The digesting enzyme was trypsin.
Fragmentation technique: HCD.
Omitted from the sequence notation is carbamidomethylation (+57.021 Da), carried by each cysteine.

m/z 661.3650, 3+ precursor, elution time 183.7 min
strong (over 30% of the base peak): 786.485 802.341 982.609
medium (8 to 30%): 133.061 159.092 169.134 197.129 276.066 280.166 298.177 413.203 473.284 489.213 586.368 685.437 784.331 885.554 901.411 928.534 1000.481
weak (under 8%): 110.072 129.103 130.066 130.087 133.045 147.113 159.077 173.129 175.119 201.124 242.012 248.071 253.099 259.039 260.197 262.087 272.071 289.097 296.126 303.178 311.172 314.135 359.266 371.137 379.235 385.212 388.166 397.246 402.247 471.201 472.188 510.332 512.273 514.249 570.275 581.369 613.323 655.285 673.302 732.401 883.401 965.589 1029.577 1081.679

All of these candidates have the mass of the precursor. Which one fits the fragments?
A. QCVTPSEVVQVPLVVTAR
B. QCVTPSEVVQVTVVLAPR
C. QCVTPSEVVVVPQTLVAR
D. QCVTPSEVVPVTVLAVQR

Option D, QCVTPSEVVPVTVLAVQR. The number of matched b and y ions is 10 for A, 10 for B, 10 for C and 17 for D.

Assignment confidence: 0.99
Labelled peaks:
  133.045 imm. C(cam)
  169.134 int VP-CO
  173.129 int VT-CO
  175.119 y1
  197.129 int VP
  201.124 int VT
  272.071 b2-NH3
  280.166 int VTP-H2O
  289.097 b2
  296.126 int PSE-H2O
  298.177 int VTP
  303.178 y2
  314.135 int PSE
  371.137 b3-NH3
  385.212 int VTPS
  388.166 b3
  397.246 int VPVT
  402.247 y3
  413.203 int PSEV
  471.201 b4-H2O
  472.188 b4-NH3
  473.284 y4
  489.213 b4
  510.332 int PVTVL
  512.273 int PSEVV
  581.369 int PVTVLA
  586.368 y5
  655.285 b6-H2O
  673.302 b6
  685.437 y6
  784.331 b7-H2O
  786.485 y7
  802.341 b7
  883.401 b8-H2O
  885.554 y8
  901.411 b8
  965.589 y9-NH3
  982.609 y9
  1000.481 b9
  1081.679 y10